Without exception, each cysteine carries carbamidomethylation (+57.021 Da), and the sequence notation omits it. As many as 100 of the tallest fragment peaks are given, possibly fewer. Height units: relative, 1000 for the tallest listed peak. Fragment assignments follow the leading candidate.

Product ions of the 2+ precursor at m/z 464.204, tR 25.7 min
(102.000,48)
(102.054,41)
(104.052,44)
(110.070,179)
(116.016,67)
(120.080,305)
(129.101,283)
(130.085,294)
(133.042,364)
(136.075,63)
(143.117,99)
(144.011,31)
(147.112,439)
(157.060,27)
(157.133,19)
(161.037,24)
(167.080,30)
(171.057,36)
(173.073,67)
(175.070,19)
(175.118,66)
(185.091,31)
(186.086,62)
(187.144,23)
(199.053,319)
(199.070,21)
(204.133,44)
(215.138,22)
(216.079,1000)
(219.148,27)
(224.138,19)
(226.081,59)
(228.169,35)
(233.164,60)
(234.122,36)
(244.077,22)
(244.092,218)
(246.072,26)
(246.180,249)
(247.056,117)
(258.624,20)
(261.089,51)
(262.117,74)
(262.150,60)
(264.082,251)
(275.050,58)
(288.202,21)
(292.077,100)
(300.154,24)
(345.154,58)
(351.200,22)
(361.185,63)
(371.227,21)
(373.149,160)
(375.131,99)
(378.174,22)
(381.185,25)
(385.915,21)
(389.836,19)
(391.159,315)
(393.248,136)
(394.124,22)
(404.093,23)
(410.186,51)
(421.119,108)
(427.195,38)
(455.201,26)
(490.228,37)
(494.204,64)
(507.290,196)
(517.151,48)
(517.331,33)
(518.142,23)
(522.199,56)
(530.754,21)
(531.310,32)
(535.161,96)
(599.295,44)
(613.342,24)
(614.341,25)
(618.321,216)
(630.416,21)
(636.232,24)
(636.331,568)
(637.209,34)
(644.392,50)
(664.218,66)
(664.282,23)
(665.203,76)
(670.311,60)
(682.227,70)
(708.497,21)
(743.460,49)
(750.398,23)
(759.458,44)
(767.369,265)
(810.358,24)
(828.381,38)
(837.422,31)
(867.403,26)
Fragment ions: {"147.112": "y1", "246.180": "y2", "393.248": "y3", "507.290": "y4", "636.331": "y5", "767.369": "y6", "292.077": "b2", "421.119": "b3", "535.161": "b4", "682.227": "b5", "129.101": "y1-H2O", "130.085": "y1-NH3", "228.169": "y2-H2O", "618.321": "y5-H2O", "517.151": "b4-H2O", "664.218": "b5-H2O", "665.203": "b5-NH3", "133.042": "a1", "264.082": "a2", "455.201": "precursor-H2O^2+", "226.081": "internal EN-H2O", "234.122": "internal NF-CO", "244.092": "internal EN", "261.089": "internal ME", "262.117": "internal NF", "361.185": "internal NFV", "373.149": "internal ENF-H2O", "375.131": "internal MEN", "391.159": "internal ENF", "490.228": "internal ENFV", "522.199": "internal MENF", "102.054": "immonium E", "104.052": "immonium M", "120.080": "immonium F"}
Peptide candidates: {"CMENFVK": 0.99}
Modifications: only the fixed ones | Chemical formula: C39H62N10O12S2 | Calculated monoisotopic mass: 926.3990 Da | Explained intensity: 59% | Cleavages seen: 6 of 6 | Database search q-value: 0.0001 | Source protein: Aldehyde dehydrogenase (Fjoh_4869, A5FA99) | Protein positions: 90-96 | Protein's organism: Flavobacterium johnsoniae | Measured neutral mass: 926.393 Da | Order not shown by the fragments: none

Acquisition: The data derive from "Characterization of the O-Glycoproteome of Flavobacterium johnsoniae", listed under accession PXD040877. Sample source (organism): Flavobacterium johnsoniae UW101. Experimental condition: strain: UW101; material: soluble fraction; extract: SDS-PAGE gel bands, trypsin digest. Protease for the digest: trypsin. Source instrument: Orbitrap Fusion Lumos.